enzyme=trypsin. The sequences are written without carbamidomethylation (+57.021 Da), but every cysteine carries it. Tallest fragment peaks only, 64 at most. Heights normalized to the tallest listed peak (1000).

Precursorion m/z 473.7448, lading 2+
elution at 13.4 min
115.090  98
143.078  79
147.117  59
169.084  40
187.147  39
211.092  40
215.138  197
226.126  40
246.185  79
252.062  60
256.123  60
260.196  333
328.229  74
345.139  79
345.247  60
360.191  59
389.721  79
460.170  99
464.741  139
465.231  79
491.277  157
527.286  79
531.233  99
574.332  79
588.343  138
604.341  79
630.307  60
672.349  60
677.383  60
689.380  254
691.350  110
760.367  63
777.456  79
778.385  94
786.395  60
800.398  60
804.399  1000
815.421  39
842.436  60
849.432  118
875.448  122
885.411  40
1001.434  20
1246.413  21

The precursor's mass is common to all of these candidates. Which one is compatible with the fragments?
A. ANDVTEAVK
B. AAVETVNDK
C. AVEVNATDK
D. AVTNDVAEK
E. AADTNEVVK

E
b and y ions with a match: 4 for A, 5 for B, 3 for C, 3 for D and 9 for E.

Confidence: 0.99
Peak assignments: y7 = 804.399, y6 = 689.380, precursor-18(2+) = 464.741, y5 = 588.343, y8 = 875.448, internal DTNE = 460.170, a2 = 115.090, internal TNE = 345.139, precursor-17(2+) = 465.231, b2 = 143.078, y2 = 246.185, y3-17 = 328.229, y3 = 345.247, y6-17 = 672.349, y7-18 = 786.395, b8 = 800.398, y1 = 147.117